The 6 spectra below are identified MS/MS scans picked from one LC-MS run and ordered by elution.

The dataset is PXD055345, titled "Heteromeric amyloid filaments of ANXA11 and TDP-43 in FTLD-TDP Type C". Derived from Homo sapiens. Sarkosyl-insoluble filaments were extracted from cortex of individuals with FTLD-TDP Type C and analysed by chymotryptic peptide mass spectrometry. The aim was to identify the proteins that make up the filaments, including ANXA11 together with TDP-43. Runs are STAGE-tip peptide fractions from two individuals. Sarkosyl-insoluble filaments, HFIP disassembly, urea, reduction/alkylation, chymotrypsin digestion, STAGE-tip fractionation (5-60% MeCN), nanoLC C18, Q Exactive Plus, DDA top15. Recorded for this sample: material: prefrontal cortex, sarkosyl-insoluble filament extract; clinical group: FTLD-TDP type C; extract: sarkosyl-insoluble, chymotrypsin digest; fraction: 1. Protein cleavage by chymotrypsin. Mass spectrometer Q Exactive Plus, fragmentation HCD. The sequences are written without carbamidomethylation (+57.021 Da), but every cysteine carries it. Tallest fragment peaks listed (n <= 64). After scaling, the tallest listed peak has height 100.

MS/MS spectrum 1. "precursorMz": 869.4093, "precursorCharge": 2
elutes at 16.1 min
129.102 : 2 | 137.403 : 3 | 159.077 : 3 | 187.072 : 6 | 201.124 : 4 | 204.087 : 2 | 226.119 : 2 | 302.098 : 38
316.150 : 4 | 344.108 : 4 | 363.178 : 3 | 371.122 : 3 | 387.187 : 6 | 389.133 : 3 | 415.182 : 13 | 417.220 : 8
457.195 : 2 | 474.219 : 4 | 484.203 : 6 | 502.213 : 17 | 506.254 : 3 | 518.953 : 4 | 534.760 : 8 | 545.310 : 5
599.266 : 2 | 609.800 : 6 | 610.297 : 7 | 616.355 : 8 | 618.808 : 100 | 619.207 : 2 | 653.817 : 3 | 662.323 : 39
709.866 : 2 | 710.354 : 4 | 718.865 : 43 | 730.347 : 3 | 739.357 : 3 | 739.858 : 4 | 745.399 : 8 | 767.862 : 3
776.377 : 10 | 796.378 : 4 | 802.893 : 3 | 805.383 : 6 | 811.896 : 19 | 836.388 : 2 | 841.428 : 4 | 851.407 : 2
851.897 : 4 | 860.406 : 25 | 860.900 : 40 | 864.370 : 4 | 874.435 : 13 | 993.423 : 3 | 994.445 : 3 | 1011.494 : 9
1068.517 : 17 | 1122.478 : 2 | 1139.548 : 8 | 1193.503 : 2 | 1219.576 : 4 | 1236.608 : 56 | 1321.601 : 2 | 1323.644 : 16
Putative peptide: DADLSPAGHEEAKRGGQ
Match probability: 99%
Fragment ions: 159.077 (a2), 187.072 (b2), 201.124 (internal LS), 226.119 (internal PAG), 302.098 (b3), 316.150 (internal DLS), 363.178 (internal PAGH), 387.187 (a4), 415.182 (b4), 417.220 (y4), 474.219 (a5), 484.203 (b5-H2O), 502.213 (b5), 506.254 (y9^2), 534.760 (y10^2), 545.310 (y5), 599.266 (b6), 609.800 (y12-H2O^2), 610.297 (y12-NH3^2), 616.355 (y6), 618.808 (y12^2), 653.817 (y13-NH3^2), 662.323 (y13^2), 709.866 (y14-H2O^2), 710.354 (y14-NH3^2), 718.865 (y14^2), 730.347 (b14-H2O^2), 739.357 (b14^2), 739.858 (b14^2 M+1), 745.399 (y7), 767.862 (b15^2), 776.377 (y15^2), 796.378 (b16^2), 802.893 (y16-H2O^2), 811.896 (y16^2), 860.406 (precursor-H2O^2), 860.900 (precursor-NH3^2), 874.435 (y8), 993.423 (b10), 1011.494 (y9), 1068.517 (y10), 1122.478 (b11), 1139.548 (y11), 1193.503 (b12), 1219.576 (y12-NH3), 1236.608 (y12), 1321.601 (b13), 1323.644 (y13)

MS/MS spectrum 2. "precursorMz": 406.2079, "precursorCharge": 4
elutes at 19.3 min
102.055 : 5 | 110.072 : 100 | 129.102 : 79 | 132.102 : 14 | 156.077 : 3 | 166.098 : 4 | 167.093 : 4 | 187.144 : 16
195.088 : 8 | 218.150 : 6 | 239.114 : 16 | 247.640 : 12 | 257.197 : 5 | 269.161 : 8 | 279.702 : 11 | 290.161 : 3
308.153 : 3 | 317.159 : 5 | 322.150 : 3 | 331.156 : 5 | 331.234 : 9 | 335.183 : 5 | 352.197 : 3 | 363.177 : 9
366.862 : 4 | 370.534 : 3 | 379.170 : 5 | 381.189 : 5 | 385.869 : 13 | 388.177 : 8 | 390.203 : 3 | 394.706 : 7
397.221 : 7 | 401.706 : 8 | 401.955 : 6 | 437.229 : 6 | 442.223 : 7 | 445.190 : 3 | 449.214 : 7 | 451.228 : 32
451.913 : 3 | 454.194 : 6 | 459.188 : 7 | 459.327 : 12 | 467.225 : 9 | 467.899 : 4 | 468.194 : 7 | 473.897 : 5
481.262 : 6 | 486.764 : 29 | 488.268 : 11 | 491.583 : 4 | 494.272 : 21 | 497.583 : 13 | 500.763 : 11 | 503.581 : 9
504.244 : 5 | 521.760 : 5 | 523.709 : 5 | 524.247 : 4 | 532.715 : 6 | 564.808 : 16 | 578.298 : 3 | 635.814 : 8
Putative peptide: HTIN(deam)GHNCEVKKAL
Match probability: 99%
Fragment ions: 102.055 (E immonium), 110.072 (H immonium), 132.102 (y1), 167.093 (internal GH-CO), 195.088 (internal GH), 239.114 (b2), 257.197 (internal KK), 279.702 (y5^2), 322.150 (b6-H2O^2), 331.156 (b6^2), 331.234 (y3), 352.197 (b3), 366.862 (y9^3), 379.170 (b7-H2O^2), 385.869 (y10^3), 388.177 (b7^2), 401.706 (precursor-H2O^4), 401.955 (precursor-NH3^4), 449.214 (b4-H2O), 459.188 (b8-H2O^2), 459.327 (y4), 467.225 (b4), 468.194 (b8^2), 473.897 (b12^3), 481.262 (y8^2), 523.709 (b9-H2O^2), 524.247 (b5), 532.715 (b9^2), 578.298 (y10^2), 635.814 (y11^2)

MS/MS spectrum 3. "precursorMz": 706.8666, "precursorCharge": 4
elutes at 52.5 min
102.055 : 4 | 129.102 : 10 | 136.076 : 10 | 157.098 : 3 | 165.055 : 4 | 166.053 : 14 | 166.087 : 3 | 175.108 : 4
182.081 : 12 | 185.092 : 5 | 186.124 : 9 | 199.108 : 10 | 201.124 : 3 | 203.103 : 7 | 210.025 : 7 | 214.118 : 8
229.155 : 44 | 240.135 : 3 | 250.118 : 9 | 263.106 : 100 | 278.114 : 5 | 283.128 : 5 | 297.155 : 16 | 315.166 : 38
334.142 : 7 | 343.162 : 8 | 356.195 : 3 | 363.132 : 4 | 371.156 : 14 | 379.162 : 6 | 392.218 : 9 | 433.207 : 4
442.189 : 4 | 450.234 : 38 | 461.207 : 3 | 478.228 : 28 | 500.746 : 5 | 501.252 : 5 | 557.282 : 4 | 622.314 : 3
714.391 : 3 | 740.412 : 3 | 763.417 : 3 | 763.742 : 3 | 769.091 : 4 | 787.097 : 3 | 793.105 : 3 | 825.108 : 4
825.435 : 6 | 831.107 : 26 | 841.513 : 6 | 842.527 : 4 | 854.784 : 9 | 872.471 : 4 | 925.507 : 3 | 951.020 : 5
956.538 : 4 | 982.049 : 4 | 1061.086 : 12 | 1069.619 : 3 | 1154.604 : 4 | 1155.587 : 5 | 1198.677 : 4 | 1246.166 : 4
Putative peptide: TTMEKAGAHLQGGAKRVIISAPSADAPM(ox)
Match probability: 90%
Fragment ions: 102.055 (E immonium), 166.053 (y1), 175.108 (a2), 185.092 (b2-H2O), 199.108 (y2-CH4SO), 203.103 (b2), 263.106 (y2), 334.142 (b3), 343.162 (internal SAPS), 356.195 (internal LQGG), 371.156 (internal PSAD), 769.091 (b23^3), 831.107 (b25^3), 854.784 (b26^3), 925.507 (b18^2), 982.049 (b19^2), 1061.086 (b21^2), 1246.166 (b25^2)

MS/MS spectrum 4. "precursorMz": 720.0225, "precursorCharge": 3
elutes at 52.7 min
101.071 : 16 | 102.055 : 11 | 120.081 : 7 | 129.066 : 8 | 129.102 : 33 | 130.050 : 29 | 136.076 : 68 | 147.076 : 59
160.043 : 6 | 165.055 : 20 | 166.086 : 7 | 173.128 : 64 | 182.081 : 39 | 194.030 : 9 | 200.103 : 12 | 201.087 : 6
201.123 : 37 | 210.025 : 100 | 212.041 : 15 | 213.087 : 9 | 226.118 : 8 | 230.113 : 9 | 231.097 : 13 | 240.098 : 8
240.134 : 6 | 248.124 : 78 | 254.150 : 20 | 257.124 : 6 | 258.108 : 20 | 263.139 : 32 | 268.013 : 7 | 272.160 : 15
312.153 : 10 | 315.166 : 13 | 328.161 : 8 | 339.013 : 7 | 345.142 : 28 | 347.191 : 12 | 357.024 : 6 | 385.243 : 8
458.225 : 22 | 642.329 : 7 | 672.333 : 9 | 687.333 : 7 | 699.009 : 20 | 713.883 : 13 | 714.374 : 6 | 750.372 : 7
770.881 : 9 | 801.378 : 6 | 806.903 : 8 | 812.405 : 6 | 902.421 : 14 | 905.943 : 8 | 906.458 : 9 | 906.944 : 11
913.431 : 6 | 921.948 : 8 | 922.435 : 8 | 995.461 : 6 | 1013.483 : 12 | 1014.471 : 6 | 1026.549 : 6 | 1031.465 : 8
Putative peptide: SINPQKDETLETEKAQYY with an M+1 precursor
Match probability: 90%
Fragment ions: 101.071 (Q immonium), 102.055 (E immonium), 136.076 (Y immonium), 173.128 (a2), 182.081 (y1), 201.123 (b2), 315.166 (b3), 328.161 (y5-NH3^2), 345.142 (y2), 672.333 (y5), 801.378 (y6), 902.421 (y7), 906.944 (b16^2), 913.431 (y15-NH3^2), 921.948 (y15^2), 995.461 (b9-H2O), 1013.483 (b9), 1031.465 (y8)

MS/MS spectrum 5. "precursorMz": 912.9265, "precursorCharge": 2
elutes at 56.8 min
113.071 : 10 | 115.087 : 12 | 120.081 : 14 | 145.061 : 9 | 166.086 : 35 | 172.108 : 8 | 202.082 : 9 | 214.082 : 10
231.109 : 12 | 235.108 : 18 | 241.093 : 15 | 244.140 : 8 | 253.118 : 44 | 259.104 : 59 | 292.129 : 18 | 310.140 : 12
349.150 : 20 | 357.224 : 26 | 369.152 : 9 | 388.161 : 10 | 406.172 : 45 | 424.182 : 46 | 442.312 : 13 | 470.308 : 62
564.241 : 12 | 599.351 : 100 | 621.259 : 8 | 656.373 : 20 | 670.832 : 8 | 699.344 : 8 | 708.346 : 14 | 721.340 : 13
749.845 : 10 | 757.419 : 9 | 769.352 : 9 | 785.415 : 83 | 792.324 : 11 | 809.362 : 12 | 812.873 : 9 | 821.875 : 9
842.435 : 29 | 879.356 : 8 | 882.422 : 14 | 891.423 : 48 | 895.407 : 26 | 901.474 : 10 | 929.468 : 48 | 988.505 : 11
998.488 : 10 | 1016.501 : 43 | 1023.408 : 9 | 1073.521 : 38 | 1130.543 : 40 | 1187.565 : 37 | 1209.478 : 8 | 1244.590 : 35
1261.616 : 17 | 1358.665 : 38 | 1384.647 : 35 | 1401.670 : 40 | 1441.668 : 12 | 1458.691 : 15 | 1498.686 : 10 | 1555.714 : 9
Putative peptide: RSLLEGEGSSGGGGR(cit)GGGSF
Match probability: 90%
Fragment ions: 120.081 (F immonium), 145.061 (internal GS), 166.086 (y1), 202.082 (internal SGG), 235.108 (y2-H2O), 244.140 (b2), 253.118 (y2), 259.104 (internal SGGG), 292.129 (y3-H2O), 310.140 (y3), 349.150 (y4-H2O), 357.224 (b3), 406.172 (y5-H2O), 424.182 (y5), 442.312 (a4), 470.308 (b4), 564.241 (y6-NH3), 599.351 (b5), 621.259 (y7-NH3), 656.373 (b6), 721.340 (b16-NH3^2), 749.845 (b17-NH3^2), 757.419 (a7), 785.415 (b7), 792.324 (y10-NH3), 821.875 (b19-NH3^2), 842.435 (b8), 879.356 (y11-NH3), 901.474 (a9), 929.468 (b9), 988.505 (a10), 998.488 (b10-H2O), 1016.501 (b10), 1023.408 (y13-NH3), 1073.521 (b11), 1130.543 (b12), 1187.565 (b13), 1209.478 (y15-NH3), 1244.590 (b14), 1384.647 (b15-NH3), 1401.670 (b15), 1441.668 (b16-NH3), 1458.691 (b16), 1498.686 (b17-NH3), 1555.714 (b18-NH3)

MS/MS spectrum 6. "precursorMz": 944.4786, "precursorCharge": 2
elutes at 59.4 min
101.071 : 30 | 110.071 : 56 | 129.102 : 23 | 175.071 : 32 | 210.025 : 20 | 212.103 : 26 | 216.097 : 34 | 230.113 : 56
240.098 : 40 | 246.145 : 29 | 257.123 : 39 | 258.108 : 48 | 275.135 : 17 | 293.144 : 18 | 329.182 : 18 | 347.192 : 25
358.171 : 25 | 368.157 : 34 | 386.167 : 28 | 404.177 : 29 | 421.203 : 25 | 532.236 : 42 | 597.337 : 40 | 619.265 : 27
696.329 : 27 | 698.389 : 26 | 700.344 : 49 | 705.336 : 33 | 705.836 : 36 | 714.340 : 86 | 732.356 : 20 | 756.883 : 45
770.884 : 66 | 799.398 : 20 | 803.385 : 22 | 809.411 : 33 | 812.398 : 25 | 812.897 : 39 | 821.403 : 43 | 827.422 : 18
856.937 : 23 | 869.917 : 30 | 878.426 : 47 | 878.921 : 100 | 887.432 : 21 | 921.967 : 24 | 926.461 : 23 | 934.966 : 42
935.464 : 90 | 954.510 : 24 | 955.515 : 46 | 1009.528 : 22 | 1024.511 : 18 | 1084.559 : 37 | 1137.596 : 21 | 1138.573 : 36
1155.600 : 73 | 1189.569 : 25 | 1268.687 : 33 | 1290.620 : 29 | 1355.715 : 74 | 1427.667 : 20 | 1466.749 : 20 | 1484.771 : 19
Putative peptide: SSTQQSLAEKETHLTNL with an M+1 precursor
Match probability: 99%
Fragment ions: 101.071 (Q immonium), 110.071 (H immonium), 175.071 (b2), 212.103 (internal TQ-H2O), 216.097 (internal QS), 230.113 (internal TQ), 246.145 (y2), 257.123 (internal QQ), 258.108 (b3-H2O), 329.182 (y3-H2O), 347.192 (y3), 358.171 (internal TQQ), 368.157 (internal ETH), 386.167 (b4-H2O), 404.177 (b4), 532.236 (b5), 597.337 (y5), 619.265 (b6), 698.389 (y6), 705.336 (b13-H2O^2), 705.836 (b13-NH3^2), 714.340 (b13^2), 732.356 (b7), 770.884 (b14^2), 803.385 (b8), 809.411 (y7-H2O), 812.398 (b15-H2O^2), 812.897 (b15-NH3^2), 821.403 (b15^2), 827.422 (y7), 856.937 (y15^2), 869.917 (b16-NH3^2), 878.426 (b16^2), 878.921 (b16^2 M+1), 934.966 (precursor-H2O^2), 935.464 (precursor-NH3^2), 955.515 (y8), 1084.559 (y9), 1137.596 (y10-H2O), 1138.573 (y10-NH3), 1155.600 (y10), 1189.569 (b11), 1268.687 (y11), 1290.620 (b12), 1355.715 (y12), 1427.667 (b13), 1466.749 (y13-NH3)